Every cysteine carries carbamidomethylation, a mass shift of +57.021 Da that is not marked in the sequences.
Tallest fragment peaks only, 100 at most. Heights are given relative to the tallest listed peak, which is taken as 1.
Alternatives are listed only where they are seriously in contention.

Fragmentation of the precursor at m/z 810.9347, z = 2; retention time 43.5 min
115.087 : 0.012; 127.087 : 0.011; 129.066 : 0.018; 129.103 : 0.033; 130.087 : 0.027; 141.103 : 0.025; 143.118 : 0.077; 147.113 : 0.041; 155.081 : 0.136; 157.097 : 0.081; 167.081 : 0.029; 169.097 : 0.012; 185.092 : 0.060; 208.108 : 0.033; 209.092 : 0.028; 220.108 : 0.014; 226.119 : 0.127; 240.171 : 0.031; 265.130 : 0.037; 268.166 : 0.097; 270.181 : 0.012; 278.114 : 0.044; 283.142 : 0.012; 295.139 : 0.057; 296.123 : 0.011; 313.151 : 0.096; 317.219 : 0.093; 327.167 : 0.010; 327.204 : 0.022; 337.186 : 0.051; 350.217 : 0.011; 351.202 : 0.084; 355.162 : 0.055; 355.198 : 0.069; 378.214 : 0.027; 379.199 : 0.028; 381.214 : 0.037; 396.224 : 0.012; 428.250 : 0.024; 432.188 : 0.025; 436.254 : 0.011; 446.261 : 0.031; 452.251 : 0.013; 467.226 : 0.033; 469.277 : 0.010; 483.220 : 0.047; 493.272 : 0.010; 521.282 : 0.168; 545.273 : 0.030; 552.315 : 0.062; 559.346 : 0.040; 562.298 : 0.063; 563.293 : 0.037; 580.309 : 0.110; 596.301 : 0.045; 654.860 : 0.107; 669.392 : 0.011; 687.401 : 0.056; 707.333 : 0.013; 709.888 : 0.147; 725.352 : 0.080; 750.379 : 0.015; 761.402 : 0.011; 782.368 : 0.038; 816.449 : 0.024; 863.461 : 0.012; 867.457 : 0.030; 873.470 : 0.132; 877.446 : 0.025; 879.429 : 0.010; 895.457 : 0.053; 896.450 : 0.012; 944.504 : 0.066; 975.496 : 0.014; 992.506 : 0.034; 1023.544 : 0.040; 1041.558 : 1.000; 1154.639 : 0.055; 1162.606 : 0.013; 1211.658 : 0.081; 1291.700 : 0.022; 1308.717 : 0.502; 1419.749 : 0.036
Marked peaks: {"y1": 147.113, "y3": 317.219, "y4": 446.261, "y5": 559.346, "y6": 687.401, "y7": 816.449, "y8": 873.470, "y9": 944.504, "y10": 1041.558, "y10(2+)": 521.282, "y11": 1154.639, "y12": 1211.658, "y13": 1308.717, "y13(2+)": 654.860, "b2": 185.092, "b3": 313.151, "b5": 467.226, "b6": 580.309, "y1-H2O": 129.103, "y1-NH3": 130.087, "y4-H2O": 428.250, "y6-H2O": 669.392, "y10-H2O": 1023.544, "y13-NH3": 1291.700, "y14-NH3": 1419.749, "y14-H2O(2+)": 709.888, "b2-H2O": 167.081, "b3-H2O": 295.139, "b3-NH3": 296.123, "b6-H2O": 562.298, "a2": 157.097, "a6": 552.315, "int(PG-CO)": 127.087, "int(AG)": 129.066, "int(PA-CO)": 141.103, "int(PG)": 155.081, "int(PA)": 169.097, "int(PQ)": 226.119, "int(PGL)": 268.166, "int(QPG)": 283.142, "int(PAGE)": 355.162, "int(QPGL)": 396.224, "int(PGLPA)": 436.254, "int(PAGEQ)": 483.220, "int(PAGEQL)": 596.301}
Putative peptide: SPQPGLPAGEQLEGLK, very high
Modified residues: none; Chemical formula: C71H117N19O24; Intensity explained: 78%; Backbone bonds with an ion: 13 of 15; Protein: Cell division cycle-associated protein 3 (CDCA3, Q99618); Residues: 44-59; Protein's organism: Homo sapiens

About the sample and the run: Origin (species): Homo sapiens. The method of fragmentation was HCD.